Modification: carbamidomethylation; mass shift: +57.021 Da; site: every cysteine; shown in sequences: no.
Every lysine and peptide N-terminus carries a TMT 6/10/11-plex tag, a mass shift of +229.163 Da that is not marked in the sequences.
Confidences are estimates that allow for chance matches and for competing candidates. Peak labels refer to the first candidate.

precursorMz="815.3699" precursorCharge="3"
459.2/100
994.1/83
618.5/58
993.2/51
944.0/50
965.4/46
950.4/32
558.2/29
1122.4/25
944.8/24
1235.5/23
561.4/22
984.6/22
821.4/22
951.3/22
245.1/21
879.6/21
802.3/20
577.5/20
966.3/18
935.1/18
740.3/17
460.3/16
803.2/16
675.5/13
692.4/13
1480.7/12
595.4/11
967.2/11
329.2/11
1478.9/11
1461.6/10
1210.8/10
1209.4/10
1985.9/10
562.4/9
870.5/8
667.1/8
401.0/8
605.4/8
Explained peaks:
- y4, 459.2
- y5, 558.2
- y7, 802.3
- y8, 965.4
- y10, 1209.4
- y10^2+, 605.4
- b1, 329.2
- b4, 692.4
- b5, 821.4
- b6, 950.4
- b8, 1122.4
- b9, 1235.5
- b9^2+, 618.5
- b10^2+, 675.5
- b11^2+, 740.3
- b13^2+, 879.6
- b14^2+, 944.0
- b15, 1985.9
- b15^2+, 993.2
- b11-H2O, 1461.6
- b13-H2O^2+, 870.5
- b14-H2O^2+, 935.1
- b15-H2O^2+, 984.6
- y4 M+1, 460.3
- b6 M+1, 951.3
- y8 M+1, 966.3
Call: VTFDEEN[+0.9840]GLDEYDEVPM[+15.9949]PV [95%]
Error: +2.1 ppm | Backbone bonds with an ion: 12 of 18 | Measured neutral mass: 2443.088 Da | Stretches of unproven order: T2-D4, N7-G8, P16-V19

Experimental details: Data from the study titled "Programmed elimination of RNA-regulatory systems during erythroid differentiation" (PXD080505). Organisms in this study: Homo sapiens and Mus musculus. Experimental condition: material: sorted blood reticulocytes; method: TMT multiplexed, SPS-MS3 with FAIMS; fraction: BPRP fraction 04. Protease for the digest: trypsin. Fragmentation by CID. The fragment scans are low resolution (about ±0.5 m/z).